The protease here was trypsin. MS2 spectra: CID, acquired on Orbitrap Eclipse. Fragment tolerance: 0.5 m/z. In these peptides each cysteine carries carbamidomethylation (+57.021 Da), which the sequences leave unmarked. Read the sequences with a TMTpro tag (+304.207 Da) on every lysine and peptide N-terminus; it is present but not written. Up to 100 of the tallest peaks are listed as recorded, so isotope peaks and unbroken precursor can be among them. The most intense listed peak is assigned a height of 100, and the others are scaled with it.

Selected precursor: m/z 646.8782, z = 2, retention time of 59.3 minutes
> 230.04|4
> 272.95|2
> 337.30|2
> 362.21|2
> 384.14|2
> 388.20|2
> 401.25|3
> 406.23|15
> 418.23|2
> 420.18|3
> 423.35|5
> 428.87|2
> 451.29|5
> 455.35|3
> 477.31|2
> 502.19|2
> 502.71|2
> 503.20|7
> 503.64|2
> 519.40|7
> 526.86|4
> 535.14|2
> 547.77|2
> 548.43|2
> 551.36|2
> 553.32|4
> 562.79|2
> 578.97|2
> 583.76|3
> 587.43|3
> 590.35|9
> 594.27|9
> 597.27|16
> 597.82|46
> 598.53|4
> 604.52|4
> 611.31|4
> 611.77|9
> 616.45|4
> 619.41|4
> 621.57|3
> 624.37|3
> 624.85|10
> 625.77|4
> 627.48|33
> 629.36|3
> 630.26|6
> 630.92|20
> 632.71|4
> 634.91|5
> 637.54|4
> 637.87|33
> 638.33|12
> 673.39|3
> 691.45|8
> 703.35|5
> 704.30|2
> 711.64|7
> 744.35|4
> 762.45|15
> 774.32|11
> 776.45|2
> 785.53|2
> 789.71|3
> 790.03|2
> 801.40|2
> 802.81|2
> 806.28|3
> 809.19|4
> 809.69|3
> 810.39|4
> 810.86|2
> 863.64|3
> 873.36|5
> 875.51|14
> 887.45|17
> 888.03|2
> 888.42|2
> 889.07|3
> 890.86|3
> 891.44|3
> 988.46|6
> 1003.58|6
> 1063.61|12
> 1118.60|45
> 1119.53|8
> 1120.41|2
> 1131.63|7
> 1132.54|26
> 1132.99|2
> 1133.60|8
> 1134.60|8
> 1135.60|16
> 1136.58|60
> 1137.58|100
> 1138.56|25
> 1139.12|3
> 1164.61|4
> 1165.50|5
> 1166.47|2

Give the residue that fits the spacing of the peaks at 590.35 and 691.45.
The spacing of 101.10 matches threonine (T), whose residue mass is 101.05.

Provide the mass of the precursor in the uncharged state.
Evaluating 2 × (m/z − 1.00728) gives 1291.742 Da.

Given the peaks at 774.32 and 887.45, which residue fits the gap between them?
A residue mass of 113.08, that of leucine or isoleucine (L/I), matches the observed gap of 113.13.

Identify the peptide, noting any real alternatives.
TIATALQDR
Posterior probability: 0.99

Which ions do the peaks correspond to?
b1 at 406.23, y3 at 418.23, b2 at 519.40, b3 at 590.35, precursor-H2O++ at 637.87, b4-H2O at 673.39, b4 at 691.45, y6 at 703.35, y6 M+1 at 704.30, b5-H2O at 744.35, b5 at 762.45, y7 at 774.32, b6 at 875.51, y8 at 887.45, b7 at 1003.58, b8 at 1118.60, b8 M+1 at 1119.53